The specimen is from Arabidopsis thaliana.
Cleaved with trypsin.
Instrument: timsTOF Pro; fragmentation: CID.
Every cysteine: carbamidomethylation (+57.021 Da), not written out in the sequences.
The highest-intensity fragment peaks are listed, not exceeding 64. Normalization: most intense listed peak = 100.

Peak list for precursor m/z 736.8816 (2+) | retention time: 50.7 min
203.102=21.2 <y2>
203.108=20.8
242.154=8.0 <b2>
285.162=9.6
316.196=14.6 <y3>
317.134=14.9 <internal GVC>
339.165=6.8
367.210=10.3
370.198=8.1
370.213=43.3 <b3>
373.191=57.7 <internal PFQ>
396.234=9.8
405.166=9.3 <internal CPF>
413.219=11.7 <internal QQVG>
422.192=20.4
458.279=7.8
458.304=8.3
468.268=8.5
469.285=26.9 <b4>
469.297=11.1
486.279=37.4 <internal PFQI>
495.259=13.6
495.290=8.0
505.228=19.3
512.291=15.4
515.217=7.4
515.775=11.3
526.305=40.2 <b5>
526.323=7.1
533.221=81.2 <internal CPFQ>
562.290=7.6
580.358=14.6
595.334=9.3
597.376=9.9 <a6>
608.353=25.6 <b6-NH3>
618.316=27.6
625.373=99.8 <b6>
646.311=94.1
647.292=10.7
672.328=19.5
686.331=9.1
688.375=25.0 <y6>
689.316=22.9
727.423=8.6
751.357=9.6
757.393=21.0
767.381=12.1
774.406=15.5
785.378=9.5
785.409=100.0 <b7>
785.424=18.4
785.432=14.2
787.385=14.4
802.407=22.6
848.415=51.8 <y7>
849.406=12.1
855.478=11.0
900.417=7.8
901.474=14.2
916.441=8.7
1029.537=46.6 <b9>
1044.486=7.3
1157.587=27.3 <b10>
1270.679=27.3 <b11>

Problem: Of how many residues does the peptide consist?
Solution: Residues: 13.

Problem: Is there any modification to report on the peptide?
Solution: No, none to report.

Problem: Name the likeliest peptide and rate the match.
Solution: IQQVGVCPFQIPS - 99%